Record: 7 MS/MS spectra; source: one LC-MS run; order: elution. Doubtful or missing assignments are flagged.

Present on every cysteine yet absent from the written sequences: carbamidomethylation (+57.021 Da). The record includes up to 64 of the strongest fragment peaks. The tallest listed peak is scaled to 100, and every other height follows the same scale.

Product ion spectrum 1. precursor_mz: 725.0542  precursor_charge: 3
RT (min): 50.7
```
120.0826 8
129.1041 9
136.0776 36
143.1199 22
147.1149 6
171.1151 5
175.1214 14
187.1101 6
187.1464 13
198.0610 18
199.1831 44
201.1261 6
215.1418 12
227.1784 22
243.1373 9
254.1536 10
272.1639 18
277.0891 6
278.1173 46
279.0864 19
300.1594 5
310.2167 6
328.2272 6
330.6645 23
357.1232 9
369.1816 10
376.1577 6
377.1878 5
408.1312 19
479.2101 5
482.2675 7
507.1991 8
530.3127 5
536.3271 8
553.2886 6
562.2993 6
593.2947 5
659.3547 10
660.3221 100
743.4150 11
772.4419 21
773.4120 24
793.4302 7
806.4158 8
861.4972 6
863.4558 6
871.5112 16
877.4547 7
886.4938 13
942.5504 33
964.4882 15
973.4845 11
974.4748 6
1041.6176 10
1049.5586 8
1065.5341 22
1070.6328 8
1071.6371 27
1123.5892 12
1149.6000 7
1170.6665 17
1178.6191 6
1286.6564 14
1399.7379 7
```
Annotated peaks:
- y1 +R, 175.1214
- y5, 660.3221
- y5++, 330.6645
- y6 +I, 773.4120
- y7 +I, 886.4938
- y8 +Y, 1049.5586
- y16++, 973.4845
- b2 +LL, 227.1784
- b3 +T, 328.2272
- b10, 1123.5892
- b10++, 562.2993
- b11 +Y, 1286.6564
- b12 +I, 1399.7379
- y16-H2O++, 964.4882
- b3-H2O, 310.2167
- b10-H2O++, 553.2886
- a2, 199.1831
- int. LT-CO, 187.1464
- int. IS, 201.1261
- int. LT, 215.1418
- Y immonium, 136.0776
Rank 1: LLTISNHTNEYIIPQMER isolated at M+1
Match probability: 90%
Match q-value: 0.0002 | Species: Carnobacterium maltaromaticum | Observed mass: 2172.141 Da (M+1 peak)

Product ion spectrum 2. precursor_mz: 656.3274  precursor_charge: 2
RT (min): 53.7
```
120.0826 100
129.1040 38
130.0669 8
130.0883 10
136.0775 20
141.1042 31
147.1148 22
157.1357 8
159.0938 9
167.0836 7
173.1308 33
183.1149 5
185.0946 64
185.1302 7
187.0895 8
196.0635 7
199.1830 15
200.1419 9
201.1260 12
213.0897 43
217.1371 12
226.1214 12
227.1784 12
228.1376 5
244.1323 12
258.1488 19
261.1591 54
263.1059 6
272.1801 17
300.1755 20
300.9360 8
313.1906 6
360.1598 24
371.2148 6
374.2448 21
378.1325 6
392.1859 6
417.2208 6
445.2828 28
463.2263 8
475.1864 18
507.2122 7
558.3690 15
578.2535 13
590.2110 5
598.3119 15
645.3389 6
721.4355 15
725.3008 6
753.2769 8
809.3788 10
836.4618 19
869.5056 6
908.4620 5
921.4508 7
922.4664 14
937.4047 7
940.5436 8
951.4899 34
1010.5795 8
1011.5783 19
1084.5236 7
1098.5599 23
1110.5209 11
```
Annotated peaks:
- y1 +K, 147.1148
- y2 +N, 261.1591
- y3 +I, 374.2448
- y4 +A, 445.2828
- y5 +L, 558.3690
- y6 +Y, 721.4355
- y7 +D, 836.4618
- y8 +D, 951.4899
- y9 +F, 1098.5599
- y10++ +P, 598.3119
- b2 +DP, 213.0897
- b3 +F, 360.1598
- b4 +D, 475.1864
- b5 +D, 590.2110
- b6 +Y, 753.2769
- b8 +LA, 937.4047
- y1-H2O, 129.1040
- y1-NH3, 130.0883
- y2-NH3, 244.1323
- a2, 185.0946
- int. LA-CO, 157.1357
- int. LA, 185.1302
- int. IN-CO, 200.1419
- int. IN, 228.1376
- int. FD, 263.1059
- int. FDD, 378.1325
- int. DYL, 392.1859
- int. DYLA, 463.2263
- int. DDYL, 507.2122
- F immonium, 120.0826
- Y immonium, 136.0775
Rank 1: DPFDDYLAINK isolated at M+1
Match probability: 99%
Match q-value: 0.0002 | Species: Carnobacterium maltaromaticum | Observed mass: 1310.640 Da (M+1 peak)

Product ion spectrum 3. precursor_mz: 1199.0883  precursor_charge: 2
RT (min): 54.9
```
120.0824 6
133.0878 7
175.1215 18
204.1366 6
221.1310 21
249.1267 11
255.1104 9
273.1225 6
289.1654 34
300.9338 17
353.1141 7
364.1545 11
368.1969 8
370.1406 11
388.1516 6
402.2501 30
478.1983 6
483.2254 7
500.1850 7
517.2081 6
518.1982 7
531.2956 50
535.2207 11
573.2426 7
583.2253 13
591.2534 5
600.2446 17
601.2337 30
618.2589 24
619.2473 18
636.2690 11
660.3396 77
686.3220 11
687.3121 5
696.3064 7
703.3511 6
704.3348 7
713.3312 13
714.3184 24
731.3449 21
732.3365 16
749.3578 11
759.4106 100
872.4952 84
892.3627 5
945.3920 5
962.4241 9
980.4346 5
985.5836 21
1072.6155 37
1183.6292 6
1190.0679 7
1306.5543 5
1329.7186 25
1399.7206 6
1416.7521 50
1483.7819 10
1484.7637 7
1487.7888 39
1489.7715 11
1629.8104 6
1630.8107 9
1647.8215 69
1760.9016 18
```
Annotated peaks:
- y1 +R, 175.1215
- y2 +N, 289.1654
- y3 +I, 402.2501
- y4 +E, 531.2956
- y5 +E, 660.3396
- y6 +V, 759.4106
- y7 +I, 872.4952
- y8 +I, 985.5836
- y9 +S, 1072.6155
- y11 +EQ, 1329.7186
- y12 +S, 1416.7521
- y13 +A, 1487.7888
- y14 +C, 1647.8215
- y15 +I, 1760.9016
- b2 +TF, 249.1267
- b3 +D, 364.1545
- b4 +N, 478.1983
- b5 +G, 535.2207
- b6 +T, 636.2690
- b7 +I, 749.3578
- b9 +CA, 980.4346
- y12-NH3, 1399.7206
- y14-H2O, 1629.8104
- y14-NH3, 1630.8107
- b5-H2O, 517.2081
- b5-NH3, 518.1982
- b6-H2O, 618.2589
- b6-NH3, 619.2473
- b7-H2O, 731.3449
- b7-NH3, 732.3365
- b8-NH3, 892.3627
- b9-H2O, 962.4241
- b12-H2O, 1306.5543
- a2, 221.1310
- parent-NH3++, 1190.0679
- int. NGT-H2O, 255.1104
- int. NGT, 273.1225
- int. DNGT, 388.1516
- F immonium, 120.0824
Rank 1: TFDNGTICASEQSIIVEEINR isolated at M+1
Match probability: 99%
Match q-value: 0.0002 | Species: Carnobacterium maltaromaticum | Observed mass: 2396.162 Da (M+1 peak)

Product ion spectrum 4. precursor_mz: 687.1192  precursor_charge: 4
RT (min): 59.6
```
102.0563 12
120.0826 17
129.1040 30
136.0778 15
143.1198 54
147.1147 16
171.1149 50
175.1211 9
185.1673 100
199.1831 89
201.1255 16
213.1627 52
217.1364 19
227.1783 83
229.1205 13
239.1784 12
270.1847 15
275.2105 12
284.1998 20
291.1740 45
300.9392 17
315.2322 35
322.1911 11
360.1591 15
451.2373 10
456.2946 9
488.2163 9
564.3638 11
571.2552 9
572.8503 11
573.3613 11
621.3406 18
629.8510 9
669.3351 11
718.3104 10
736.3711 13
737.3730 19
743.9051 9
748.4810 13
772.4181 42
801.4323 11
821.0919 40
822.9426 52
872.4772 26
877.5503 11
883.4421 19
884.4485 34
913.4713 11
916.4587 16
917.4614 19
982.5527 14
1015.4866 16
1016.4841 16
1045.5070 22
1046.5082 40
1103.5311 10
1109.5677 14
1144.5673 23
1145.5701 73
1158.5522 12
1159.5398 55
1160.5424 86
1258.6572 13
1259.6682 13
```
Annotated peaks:
- y1 +K, 147.1147
- y2 +K, 275.2105
- y11++, 629.8510
- y13++ +LD, 743.9051
- y14++ +G, 772.4181
- y15++ +T, 822.9426
- y16++ +V, 872.4772
- y22+++, 821.0919
- b2 +GI, 171.1149
- b3 +L, 284.1998
- y1-H2O, 129.1040
- y11-NH3++, 621.3406
- a2, 143.1198
- int. PFD, 360.1591
- int. LHEA, 451.2373
- int. PFDQ, 488.2163
- int. PFDQTE, 718.3104
- E immonium, 102.0563
- F immonium, 120.0826
- Y immonium, 136.0778
Rank 1: GILPFDQTEVTGLDYLHEAEGAIKK isolated at M+1
Match probability: 90%
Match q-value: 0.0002 | Species: Carnobacterium maltaromaticum | Observed mass: 2744.448 Da (M+1 peak)

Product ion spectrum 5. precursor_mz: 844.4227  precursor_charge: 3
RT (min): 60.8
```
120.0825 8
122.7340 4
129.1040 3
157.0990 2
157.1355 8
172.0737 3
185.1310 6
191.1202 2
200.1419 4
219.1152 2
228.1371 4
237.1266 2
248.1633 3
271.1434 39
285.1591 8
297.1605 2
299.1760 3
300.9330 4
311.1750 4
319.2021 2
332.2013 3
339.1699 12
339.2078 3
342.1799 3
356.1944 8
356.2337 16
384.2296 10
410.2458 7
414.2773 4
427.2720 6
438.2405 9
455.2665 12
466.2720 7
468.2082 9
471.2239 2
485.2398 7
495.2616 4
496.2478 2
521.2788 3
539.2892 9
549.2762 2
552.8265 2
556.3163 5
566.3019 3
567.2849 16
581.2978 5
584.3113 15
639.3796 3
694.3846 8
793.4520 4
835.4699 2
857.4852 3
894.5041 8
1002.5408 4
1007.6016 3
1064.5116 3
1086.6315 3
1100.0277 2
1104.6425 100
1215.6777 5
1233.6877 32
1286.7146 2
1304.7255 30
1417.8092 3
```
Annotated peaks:
- y4, 414.2773
- y9, 1002.5408
- y18++, 1064.5116
- y19++ +A, 1100.0277
- b2 +AI, 185.1310
- b3 +F, 332.2013
- y1-H2O, 129.1040
- a2, 157.1355
- F immonium, 120.0825
Rank 1: AIFAGGCFWCMVKPFDTQPGIK isolated at M+1
Match probability: 60%
Observed mass: 2530.246 Da (M+1 peak)

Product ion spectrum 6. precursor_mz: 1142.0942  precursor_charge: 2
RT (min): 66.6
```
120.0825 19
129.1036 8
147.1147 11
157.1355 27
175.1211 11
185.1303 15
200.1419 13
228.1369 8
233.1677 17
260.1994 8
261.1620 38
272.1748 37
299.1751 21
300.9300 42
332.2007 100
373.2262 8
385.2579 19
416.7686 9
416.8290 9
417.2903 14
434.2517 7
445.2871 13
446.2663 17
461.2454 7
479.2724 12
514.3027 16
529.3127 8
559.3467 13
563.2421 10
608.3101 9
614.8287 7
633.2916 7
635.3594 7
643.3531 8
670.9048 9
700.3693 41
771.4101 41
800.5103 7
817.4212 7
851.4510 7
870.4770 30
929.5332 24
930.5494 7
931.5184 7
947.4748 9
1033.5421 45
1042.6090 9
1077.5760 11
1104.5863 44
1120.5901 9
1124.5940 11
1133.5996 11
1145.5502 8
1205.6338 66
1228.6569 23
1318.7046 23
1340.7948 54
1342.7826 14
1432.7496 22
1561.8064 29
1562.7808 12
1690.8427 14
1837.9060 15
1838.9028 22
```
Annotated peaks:
- y1 +R, 175.1211
- y2 +P, 272.1748
- y3 +L, 385.2579
- y4 +E, 514.3027
- y5 +E, 643.3531
- y6 +G, 700.3693
- y7 +A, 771.4101
- y8 +V, 870.4770
- y9 +Y, 1033.5421
- y10 +A, 1104.5863
- y11 +T, 1205.6338
- y12 +L, 1318.7046
- y13 +N, 1432.7496
- y14 +E, 1561.8064
- y15 +E, 1690.8427
- y16 +F, 1837.9060
- b2 +LF, 261.1620
- b3 +A, 332.2007
- b4 +I, 445.2871
- b9, 1077.5760
- b8-NH3, 947.4748
- a2, 233.1677
- a4, 417.2903
- int. AI-CO, 157.1355
- int. AI, 185.1303
- int. NL-CO, 200.1419
- int. NL, 228.1369
- int. AIFE, 461.2454
- int. FAIF, 479.2724
- F immonium, 120.0825
- y16 13C, 1838.9028
Rank 1: LFAIFEENLTAYVAGEELPR isolated at M+1
Match probability: 90%
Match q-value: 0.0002 | Species: Carnobacterium maltaromaticum | Observed mass: 2282.174 Da (M+1 peak)

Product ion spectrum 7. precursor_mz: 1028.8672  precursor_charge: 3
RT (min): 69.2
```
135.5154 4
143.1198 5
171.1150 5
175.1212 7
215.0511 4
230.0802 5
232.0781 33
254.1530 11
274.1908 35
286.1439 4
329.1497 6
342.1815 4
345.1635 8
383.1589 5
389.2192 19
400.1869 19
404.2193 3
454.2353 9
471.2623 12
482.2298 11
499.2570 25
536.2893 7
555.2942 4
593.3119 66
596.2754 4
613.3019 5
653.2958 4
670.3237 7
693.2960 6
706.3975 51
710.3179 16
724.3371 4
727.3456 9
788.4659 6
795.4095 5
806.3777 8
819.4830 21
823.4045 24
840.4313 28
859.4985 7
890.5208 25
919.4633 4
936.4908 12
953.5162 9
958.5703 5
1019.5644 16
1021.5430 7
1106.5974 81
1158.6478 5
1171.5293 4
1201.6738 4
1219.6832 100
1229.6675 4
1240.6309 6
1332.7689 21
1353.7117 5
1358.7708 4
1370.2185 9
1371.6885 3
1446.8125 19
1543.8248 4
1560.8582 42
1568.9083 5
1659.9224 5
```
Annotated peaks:
- y4, 404.2193
- y8, 788.4659
- y9 +A, 859.4985
- y10 +V, 958.5703
- y12 +EA, 1158.6478
- y14 +TV, 1358.7708
- y16 +PI, 1568.9083
- y26++, 1370.2185
- b2 +AC, 232.0781
- b3 +I, 345.1635
Rank 1: ACIPEESIHSM(+15.99)PFPITVEAVASALLAADK isolated at M+1
Match probability: 90%
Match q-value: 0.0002 | Species: Carnobacterium maltaromaticum | Observed mass: 3083.580 Da (M+1 peak)

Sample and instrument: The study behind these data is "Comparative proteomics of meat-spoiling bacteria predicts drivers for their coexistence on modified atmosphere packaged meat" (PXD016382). Sample conditions: material: bacterial cells; medium: meat simulation medium; time: exponential growth phase. Digest: trypsin. Mass spectrometer Q Exactive HF-X, fragmentation HCD.